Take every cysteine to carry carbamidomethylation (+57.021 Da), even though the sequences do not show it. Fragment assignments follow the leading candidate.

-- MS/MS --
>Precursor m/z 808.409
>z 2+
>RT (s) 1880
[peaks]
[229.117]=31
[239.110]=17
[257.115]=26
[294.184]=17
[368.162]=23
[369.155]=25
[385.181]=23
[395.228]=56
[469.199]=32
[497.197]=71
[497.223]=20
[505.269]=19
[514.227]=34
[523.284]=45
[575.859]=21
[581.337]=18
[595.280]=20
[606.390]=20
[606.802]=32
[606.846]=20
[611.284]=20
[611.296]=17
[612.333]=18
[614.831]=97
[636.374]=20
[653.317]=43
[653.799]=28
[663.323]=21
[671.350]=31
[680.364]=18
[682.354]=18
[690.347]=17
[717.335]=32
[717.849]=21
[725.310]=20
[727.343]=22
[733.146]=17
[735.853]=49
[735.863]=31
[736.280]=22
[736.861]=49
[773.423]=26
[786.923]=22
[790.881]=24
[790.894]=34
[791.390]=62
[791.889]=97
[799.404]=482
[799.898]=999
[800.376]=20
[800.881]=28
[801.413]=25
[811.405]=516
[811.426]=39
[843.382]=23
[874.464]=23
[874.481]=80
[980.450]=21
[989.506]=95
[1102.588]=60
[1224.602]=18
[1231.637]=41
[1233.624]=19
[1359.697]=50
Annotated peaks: parent-NH3(2+) at 799.898, parent-H2O(2+) at 799.404, y8 at 989.506, y7 at 874.481, b4-NH3 at 497.197, y9 at 1102.588, y3 at 395.228, y11 at 1359.697, y4 at 523.284, b11-NH3(2+) at 653.317, y10 at 1231.637, b4 at 514.227, int(ID) at 229.117, y12-NH3(2+) at 735.863, y11-H2O(2+) at 671.350, y6 at 773.423, b3-NH3 at 368.162, b3 at 385.181, b7 at 843.382, b8 at 980.450, b6-NH3 at 725.310, y5 at 636.374, y4-H2O at 505.269, y2 at 294.184, b2-H2O at 239.110, b10(2+) at 611.296
Top candidate: QQQEIDTHIQTFK
Posterior probability: 99%
Mods: none | Formula: C70H110N20O24 | Share of listed intensity explained: 60% | Backbone bonds with an ion: 10 of 12 | From protein: Transcription regulator TrmB N-terminal domain-containing protein (NEF87_001274, A0ABY6HQY6) | Residues: 789-801 | Taxon: Candidatus Lokiarchaeum | Neutral mass: 1614.803 Da

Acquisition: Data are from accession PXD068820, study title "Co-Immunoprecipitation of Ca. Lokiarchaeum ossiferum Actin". Organism of origin: Candidatus Lokiarchaeum ossiferum. The sample: material: formaldehyde-crosslinked cell lysate; treatment: anti-Lokiactin antibody pull-down; extract: immunoprecipitation, on-bead digest. The protease here was trypsin. Note that the instrument was timsTOF HT.